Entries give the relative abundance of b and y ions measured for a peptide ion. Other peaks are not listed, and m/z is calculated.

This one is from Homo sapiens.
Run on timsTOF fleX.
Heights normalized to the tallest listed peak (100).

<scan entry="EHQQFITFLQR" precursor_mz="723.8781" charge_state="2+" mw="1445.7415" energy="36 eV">
<mz_array>670.2944 924.5302 1052.5887 1144.5786 1180.6473</mz_array>
<intensity_array>100 30 91 76 69</intensity_array>
<assignment>"b5" "y7" "y8" "b9" "y9"</assignment>
</scan>

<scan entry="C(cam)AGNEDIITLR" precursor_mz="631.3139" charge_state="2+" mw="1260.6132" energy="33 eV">
<mz_array>532.1820 760.2930 859.4883 973.5313 974.4247 1030.5527 1087.5088 1101.5898</mz_array>
<intensity_array>31 26 18 53 32 100 17 38</intensity_array>
<assignment>"b5" "b7" "y7" "y8" "b9" "y9" "b10" "y10"</assignment>
</scan>

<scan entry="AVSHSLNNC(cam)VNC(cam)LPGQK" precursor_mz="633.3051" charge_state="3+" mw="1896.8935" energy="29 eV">
<mz_array>595.2762 702.3604 709.3628 816.4033 823.4057 864.4012 915.4717 983.4363 1075.5023 1082.5048 1196.5477</mz_array>
<intensity_array>80 74 65 18 52 55 91 100 52 32 64</intensity_array>
<assignment>"y10 2+" "y6" "b7" "y7" "b8" "y15 2+" "y8" "b9" "y9" "b10" "b11"</assignment>
</scan>

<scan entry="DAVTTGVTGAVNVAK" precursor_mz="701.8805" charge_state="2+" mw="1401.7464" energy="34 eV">
<mz_array>431.2613 802.3941 858.5043 873.4312 915.5258 972.4996 1016.5735 1086.5426 1117.6212 1185.6110</mz_array>
<intensity_array>2 6 7 15 2 11 100 2 11 15</intensity_array>
<assignment>"y4" "b9" "y9" "b10" "y10" "b11" "y11" "b12" "y12" "b13"</assignment>
</scan>

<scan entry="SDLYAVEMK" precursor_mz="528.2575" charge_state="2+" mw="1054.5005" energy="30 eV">
<mz_array>550.2507 740.3647 778.3618 853.4488 968.4758</mz_array>
<intensity_array>100 34 12 65 30</intensity_array>
<assignment>"b5" "y6" "b7" "y7" "y8"</assignment>
</scan>

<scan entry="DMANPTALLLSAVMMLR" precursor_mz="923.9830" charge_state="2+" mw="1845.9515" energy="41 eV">
<mz_array>529.2075 701.2923 807.4216 814.3763 920.5056 927.4604 1033.5897 1040.5444 1127.5765 1146.6737 1198.6136</mz_array>
<intensity_array>37 37 10 39 25 40 100 66 18 37 8</intensity_array>
<assignment>"b5" "b7" "y7" "b8" "y8" "b9" "y9" "b10" "b11" "y10" "b12"</assignment>
</scan>